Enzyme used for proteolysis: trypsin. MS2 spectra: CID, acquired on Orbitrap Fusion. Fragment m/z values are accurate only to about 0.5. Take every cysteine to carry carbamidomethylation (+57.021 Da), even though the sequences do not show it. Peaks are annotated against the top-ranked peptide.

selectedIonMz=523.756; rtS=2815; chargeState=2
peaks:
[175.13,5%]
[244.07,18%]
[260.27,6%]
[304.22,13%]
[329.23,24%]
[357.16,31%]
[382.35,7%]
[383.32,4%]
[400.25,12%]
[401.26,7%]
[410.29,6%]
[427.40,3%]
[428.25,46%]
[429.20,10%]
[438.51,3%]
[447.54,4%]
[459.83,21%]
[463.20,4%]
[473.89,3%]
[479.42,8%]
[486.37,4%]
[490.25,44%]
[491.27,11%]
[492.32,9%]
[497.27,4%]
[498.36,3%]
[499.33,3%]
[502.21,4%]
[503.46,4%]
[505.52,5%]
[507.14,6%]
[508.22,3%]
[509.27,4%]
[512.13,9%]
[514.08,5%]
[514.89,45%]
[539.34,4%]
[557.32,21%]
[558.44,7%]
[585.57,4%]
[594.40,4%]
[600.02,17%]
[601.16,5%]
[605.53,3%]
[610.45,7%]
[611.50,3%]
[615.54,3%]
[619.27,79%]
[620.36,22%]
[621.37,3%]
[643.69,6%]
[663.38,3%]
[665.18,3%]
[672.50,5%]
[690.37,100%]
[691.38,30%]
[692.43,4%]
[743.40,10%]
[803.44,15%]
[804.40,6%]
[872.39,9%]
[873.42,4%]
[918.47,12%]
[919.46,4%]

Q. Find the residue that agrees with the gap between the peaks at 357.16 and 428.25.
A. Taking the difference yields 71.09, in agreement with alanine (A), residue mass 71.04.

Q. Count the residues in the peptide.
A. 9 amino acid residues.

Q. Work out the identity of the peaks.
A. y1 = 175.13, b3 = 244.07, y2 = 304.22, a4 = 329.23, b4 = 357.16, a5 = 400.25, b5-H2O = 410.29, b5 = 428.25, b5 isotope = 429.20, y7++ = 459.83, y3 = 490.25, y3 isotope = 491.27, precursor-H2O++ = 514.89, b6-H2O = 539.34, b6 = 557.32, b6 isotope = 558.44, y4 = 619.27, y4 isotope = 620.36, y5 = 690.37, y5 isotope = 691.38, b7 = 743.40, y6 = 803.44, y6 isotope = 804.40, b8 = 872.39, b8 isotope = 873.42, y7 = 918.47, y7 isotope = 919.46

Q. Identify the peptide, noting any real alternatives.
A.
#1 GADLAEWER - 0.99

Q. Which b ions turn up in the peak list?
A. b3, b4, b5, b6, b7 and b8.